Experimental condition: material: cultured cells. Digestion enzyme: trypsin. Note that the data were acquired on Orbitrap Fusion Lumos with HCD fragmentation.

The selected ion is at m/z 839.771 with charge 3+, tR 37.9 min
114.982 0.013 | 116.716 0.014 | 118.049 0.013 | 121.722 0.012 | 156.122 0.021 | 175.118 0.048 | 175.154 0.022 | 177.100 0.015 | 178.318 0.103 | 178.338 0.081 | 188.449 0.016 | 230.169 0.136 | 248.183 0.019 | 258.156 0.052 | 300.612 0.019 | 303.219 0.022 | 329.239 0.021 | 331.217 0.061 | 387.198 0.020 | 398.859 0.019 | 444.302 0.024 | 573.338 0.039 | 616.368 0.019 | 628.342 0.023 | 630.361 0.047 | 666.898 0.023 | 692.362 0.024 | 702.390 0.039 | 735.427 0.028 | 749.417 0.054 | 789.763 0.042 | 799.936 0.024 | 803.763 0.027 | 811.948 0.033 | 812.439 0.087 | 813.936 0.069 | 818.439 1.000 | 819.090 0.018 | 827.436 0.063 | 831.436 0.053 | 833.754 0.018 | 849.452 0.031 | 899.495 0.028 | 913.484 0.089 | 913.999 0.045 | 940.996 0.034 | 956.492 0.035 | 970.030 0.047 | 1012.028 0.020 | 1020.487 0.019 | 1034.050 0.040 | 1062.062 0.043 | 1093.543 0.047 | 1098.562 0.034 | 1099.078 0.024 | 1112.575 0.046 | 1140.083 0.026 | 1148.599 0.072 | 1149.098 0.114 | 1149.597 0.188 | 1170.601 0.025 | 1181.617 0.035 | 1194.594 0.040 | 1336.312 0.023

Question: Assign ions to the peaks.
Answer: 175.12 = y1 +R, 1020.49 = y8, 331.22 = b1 +[+229.1629]-T, 444.30 = b2 +L, 573.34 = b3 +E, 702.39 = b4 +E, 831.44 = b5 +E, 630.36 = b7++ +AK[+229.1629], 749.42 = b9++ +TH, 813.94 = b10++ +E, 849.45 = b11++ +A, 913.48 = b12++ +Q, 970.03 = b13++ +I, 1034.05 = b14++ +Q, 1098.56 = b15++ +E, 258.16 = y2-CH4SO, 387.20 = y3-CH4SO, 628.34 = y5-CH4SO, 827.44 = y7-CH4SO, 303.22 = a1, 818.44 = parent-CH4SO+++, 833.75 = parent-H2O+++, 230.17 = cleaved tag

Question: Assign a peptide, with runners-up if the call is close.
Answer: [+229.1629]-TLEEEAK[+229.1629]THEAQIQEM[+15.9949]R
Reliability: 99%

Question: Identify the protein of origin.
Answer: Myosin-9 (MYH9, P35579), residues 1175 to 1191.